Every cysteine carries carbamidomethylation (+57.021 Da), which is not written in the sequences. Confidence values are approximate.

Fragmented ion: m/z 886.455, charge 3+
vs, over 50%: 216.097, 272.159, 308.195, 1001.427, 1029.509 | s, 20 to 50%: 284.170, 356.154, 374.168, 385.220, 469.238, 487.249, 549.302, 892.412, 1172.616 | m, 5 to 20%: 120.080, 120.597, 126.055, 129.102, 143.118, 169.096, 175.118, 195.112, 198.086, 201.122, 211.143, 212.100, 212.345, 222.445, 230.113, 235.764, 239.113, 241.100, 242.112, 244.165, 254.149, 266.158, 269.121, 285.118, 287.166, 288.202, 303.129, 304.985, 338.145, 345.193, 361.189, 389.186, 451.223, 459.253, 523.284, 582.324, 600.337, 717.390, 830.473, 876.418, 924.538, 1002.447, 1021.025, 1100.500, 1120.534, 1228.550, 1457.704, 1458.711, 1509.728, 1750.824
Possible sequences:
1. ISQSALPPLPGSPAIQVN(deam)GEWETHK (0.80)
Neutral mass: 2656.343 Da
Peak assignments:
mz,ion
129.102,y1-H2O
201.122,b2
242.112,int PGS
254.149,int SAL-H2O
266.158,y2-H2O
272.159,int SAL
284.170,y2
285.118,int SQS-H2O
303.129,int SQS
308.195,int LPP
374.168,int SQSA
385.220,y3
459.253,a5
469.238,b5-H2O
487.249,b5
523.284,int PGSPAI
549.302,int PPLPGS
582.324,b6-H2O
600.337,b6
1001.427,y8
1029.509,y19^2
1100.500,y9
1228.550,y10
1509.728,y13
1750.824,y16

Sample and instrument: Sample organism: Mus musculus. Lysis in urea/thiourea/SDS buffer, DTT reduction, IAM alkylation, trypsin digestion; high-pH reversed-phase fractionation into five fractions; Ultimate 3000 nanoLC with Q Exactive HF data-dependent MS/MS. Conditions of this sample: material: male germ cells; fraction: fraction 3. Digestion was done with trypsin. Instrument: Q Exactive HF, HCD.